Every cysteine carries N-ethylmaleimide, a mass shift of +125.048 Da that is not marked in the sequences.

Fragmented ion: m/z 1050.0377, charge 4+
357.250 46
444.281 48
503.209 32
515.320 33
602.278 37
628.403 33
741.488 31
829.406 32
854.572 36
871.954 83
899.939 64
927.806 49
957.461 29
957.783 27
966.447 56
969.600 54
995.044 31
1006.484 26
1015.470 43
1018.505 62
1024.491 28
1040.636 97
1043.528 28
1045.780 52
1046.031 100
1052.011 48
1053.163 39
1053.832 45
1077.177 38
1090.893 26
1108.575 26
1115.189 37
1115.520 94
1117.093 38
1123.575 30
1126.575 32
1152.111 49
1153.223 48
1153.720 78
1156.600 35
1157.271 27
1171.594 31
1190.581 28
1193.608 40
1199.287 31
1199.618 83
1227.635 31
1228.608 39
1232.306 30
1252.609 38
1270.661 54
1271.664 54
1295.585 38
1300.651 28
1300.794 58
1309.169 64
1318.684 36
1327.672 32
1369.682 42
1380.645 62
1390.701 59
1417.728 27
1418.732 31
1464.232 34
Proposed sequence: SSAEQVQVVKDVFYGEQAQDHEDVAHFLADLLLASPLK 0.99
Modifications: none; Calculated mass: 4196.1066 Da; Mass error: +3.6 ppm; Share of listed intensity explained: 65%; Bonds covered: 22 of 37; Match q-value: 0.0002; Taxon: Drosophila melanogaster; Measured neutral mass: 4196.122 Da; Order taken from the database: S1-Q5, V9-D11, G15-Q17, A18-D20, H21-D23, V24-A25, P36-K38
Interpreted peaks:
- 1046.031: p-NH3 4+ isotope
- 1040.636: y10
- 1115.520: b30 3+ isotope
- 1199.618: y32 3+ isotope
- 1153.720: y11
- 1309.169: y24 2+
- 1380.645: b25 2+
- 1390.701: y25 2+
- 1300.794: y12
- 966.447: b26 3+
- 969.600: y9
- 1271.664: y23-H2O 2+
- 1270.661: b12
- 1045.780: p-NH3 4+
- 1152.111: y21 2+
- 444.281: y4
- 357.250: y3
- 1015.470: b27 3+
- 1053.163: b28 3+
- 1295.585: b23 2+
- 1115.189: b30 3+
- 602.278: b6
- 854.572: y8
- 1156.600: y31 3+
- 1464.232: y26 2+
- 515.320: y5
- 628.403: y6
- 503.209: b5
- 829.406: b8
- 741.488: y7
- 995.044: y18 2+
- 1199.287: y32 3+
- 1171.594: b11
- 1418.732: b13 isotope
- 1123.575: y30 3+
- 1232.306: y33 3+
- 1300.651: y24-NH3 2+
- 1190.581: b32 3+
- 1417.728: b13

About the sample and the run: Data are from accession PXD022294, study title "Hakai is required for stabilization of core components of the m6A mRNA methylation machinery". Sample source (organism): Drosophila melanogaster. Sample details: strain: S2R+; material: cells; genotype: control knockdown (lacZ dsRNA). Proteolytic enzyme: trypsin. The measurements used Q Exactive Plus as the mass spectrometer and HCD for fragmentation.